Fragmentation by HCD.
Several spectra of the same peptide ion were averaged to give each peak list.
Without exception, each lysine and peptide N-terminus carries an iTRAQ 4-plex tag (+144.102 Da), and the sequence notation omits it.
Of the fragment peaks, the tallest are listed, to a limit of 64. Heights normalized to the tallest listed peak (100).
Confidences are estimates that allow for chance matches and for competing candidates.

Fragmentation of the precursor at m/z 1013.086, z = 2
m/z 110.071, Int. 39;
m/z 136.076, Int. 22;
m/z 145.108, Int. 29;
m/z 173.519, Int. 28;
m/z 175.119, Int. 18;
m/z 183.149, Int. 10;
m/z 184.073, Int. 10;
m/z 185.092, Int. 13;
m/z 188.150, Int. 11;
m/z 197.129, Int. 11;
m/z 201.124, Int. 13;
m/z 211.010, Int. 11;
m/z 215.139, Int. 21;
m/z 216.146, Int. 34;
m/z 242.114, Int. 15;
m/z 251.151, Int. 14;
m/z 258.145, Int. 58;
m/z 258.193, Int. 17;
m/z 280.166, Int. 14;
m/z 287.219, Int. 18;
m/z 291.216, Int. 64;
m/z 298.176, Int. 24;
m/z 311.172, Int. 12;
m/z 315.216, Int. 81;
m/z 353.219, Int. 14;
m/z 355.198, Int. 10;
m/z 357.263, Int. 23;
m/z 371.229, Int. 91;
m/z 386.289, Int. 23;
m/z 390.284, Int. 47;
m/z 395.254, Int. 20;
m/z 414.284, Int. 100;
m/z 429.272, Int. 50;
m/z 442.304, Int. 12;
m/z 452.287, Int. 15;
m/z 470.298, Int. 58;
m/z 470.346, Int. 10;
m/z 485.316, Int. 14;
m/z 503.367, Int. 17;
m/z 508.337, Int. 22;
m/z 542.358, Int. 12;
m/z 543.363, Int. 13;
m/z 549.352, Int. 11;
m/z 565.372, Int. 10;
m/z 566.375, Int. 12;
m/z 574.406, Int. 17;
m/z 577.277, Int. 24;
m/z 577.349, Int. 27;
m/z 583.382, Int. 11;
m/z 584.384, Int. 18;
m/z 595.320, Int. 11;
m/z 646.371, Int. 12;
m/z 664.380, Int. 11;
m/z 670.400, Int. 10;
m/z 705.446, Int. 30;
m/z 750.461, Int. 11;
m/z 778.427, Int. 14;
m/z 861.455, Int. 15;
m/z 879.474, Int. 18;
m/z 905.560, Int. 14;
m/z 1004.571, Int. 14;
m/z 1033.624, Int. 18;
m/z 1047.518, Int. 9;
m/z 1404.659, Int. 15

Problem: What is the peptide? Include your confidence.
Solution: AVVYSNTIQSIMAIVK
Confidence: 99%

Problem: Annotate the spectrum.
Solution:
136.076  imm Y
145.108  intact tag
188.150  a1
197.129  internal TI-H2O
201.124  internal SI
215.139  internal TI
216.146  b1
287.219  a2
291.216  y1
315.216  b2
386.289  a3
390.284  y2
414.284  b3
503.367  y3
549.352  a4
574.406  y4
577.349  b4
646.371  b5-H2O
664.380  b5
705.446  y5
778.427  b6
861.455  b7-H2O
879.474  b7
905.560  y7
1004.571  parent-NH3++
1033.624  y8

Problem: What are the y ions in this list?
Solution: y1, y2, y3, y4, y5, y7 and y8.

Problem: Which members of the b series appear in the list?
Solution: b1, b2, b3, b4, b5, b6 and b7.

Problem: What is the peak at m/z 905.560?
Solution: m/z 905.560: y7, the last 7 residues (SIMAIVK), charge 1+.